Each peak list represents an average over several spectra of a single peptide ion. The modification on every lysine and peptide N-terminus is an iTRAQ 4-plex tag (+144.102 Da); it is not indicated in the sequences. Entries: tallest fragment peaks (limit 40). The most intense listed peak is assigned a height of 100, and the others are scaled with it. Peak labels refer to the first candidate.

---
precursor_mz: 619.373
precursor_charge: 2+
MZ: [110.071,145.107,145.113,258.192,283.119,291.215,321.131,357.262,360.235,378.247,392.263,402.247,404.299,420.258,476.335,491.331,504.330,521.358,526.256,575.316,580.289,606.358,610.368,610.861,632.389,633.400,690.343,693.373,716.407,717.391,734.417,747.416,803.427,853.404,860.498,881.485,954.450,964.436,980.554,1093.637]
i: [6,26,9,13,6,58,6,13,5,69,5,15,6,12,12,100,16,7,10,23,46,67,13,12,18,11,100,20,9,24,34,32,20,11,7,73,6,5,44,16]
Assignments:
  491.33 y3
  881.49 y6
  378.25 y2
  606.36 y4
  291.22 y1
  980.55 y7
  734.42 y5
  747.42 b5
  145.11 tag ion
  717.39 y5-17
  632.39 b4
  504.33 b3
  610.37 p-18^2+
  357.26 b2
  258.19 b1
  476.34 a3
  610.86 p-17^2+
  633.40 b4 M+1
  716.41 y5-18
  860.50 b6
  360.24 y2-18
Likeliest peptide: IVFQDLSK
Certainty: 0.99
Modifications: only the fixed ones | Elemental formula: C52[13C]6H96N12[15N]2O15 | Bonds covered: 7 of 7 | Residues whose order the peaks leave open: none

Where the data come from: Sample organism: Plasmodium falciparum. Fragmentation | HCD.